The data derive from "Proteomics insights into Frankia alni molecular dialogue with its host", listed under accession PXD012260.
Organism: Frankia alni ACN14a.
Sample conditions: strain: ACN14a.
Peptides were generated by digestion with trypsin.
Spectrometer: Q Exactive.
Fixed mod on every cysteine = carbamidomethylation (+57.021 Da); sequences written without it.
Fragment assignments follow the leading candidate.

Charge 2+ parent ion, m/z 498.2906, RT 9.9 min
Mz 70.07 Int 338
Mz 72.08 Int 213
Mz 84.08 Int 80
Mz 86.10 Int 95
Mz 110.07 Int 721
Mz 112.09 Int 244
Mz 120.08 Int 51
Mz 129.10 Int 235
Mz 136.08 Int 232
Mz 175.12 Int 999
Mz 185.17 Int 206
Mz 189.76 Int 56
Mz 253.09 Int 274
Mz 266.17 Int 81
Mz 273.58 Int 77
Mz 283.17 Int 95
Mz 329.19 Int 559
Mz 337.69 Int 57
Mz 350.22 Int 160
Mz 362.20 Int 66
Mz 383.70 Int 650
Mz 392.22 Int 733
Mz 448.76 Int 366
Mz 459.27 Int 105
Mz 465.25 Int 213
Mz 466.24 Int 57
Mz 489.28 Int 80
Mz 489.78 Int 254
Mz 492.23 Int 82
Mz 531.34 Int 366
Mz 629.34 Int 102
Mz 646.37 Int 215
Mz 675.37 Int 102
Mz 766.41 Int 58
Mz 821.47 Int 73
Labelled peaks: imm(V) at 72.08 | imm(L/I) at 86.10 | imm(H) at 110.07 | imm(R-NH3) at 112.09 | y1 at 175.12 | a2 at 185.17 | int HD at 253.09 | y4²⁺ at 266.17 | b3 at 350.22 | y6-NH3²⁺ at 383.70 | y6²⁺ at 392.22 | y7²⁺ at 448.76 | b4 at 465.25 | parent-H2O²⁺ at 489.28 | parent-NH3²⁺ at 489.78 | y4 at 531.34 | y5-NH3 at 629.34 | y5 at 646.37 | b7 at 821.47
Interpretation: VLHDISRR
Est. probability: 99%
Modified residues: none
Elemental formula: C42H74N16O12
Intensity explained: 73%
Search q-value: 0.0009
Protein match: Acyl-CoA dehydrogenase (FRAAL3056, Q0RLA5)
Taxon: Frankia alni
Neutral mass: 994.567 Da